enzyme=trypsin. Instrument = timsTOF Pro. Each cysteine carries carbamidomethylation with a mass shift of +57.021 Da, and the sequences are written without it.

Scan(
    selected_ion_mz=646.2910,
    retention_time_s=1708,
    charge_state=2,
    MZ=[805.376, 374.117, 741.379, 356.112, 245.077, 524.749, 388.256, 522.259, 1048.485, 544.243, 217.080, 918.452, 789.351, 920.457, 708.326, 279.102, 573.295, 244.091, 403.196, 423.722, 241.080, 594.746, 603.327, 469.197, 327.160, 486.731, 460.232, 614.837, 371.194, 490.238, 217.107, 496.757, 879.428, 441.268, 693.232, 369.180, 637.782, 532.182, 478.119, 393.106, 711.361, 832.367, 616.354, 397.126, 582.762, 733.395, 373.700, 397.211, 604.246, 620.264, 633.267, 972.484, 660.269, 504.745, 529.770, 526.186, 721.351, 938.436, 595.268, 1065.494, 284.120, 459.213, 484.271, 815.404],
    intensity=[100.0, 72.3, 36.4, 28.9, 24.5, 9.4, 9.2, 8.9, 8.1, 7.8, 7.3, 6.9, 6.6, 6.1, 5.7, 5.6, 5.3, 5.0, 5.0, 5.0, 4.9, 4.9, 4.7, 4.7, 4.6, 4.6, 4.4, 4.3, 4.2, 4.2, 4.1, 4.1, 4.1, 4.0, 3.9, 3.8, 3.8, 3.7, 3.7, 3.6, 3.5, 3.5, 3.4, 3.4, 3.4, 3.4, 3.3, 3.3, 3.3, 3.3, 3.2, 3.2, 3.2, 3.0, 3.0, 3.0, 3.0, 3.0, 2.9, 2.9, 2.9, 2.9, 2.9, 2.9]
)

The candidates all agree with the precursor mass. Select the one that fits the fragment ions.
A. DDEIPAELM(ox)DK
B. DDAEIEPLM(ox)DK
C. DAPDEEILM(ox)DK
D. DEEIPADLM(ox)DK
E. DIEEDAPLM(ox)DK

Option D. How many b and y ions match? 1 for A, 1 for B, 2 for C, 7 for D and 3 for E.

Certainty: 99%
Fragment assignments:
y4: 522.259
y6: 708.326
y7: 805.376
y7^2: 403.196
y8: 918.452
b2: 245.077
b3: 374.117
y5-NH3: 620.264
y7-CH4SO: 741.379
y7-CH4SO^2: 371.194
b3-H2O: 356.112
b4-H2O: 469.197
a2: 217.080
prec-NH3^2: 637.782
IPAD internal: 397.211
PADLM(ox) internal: 544.243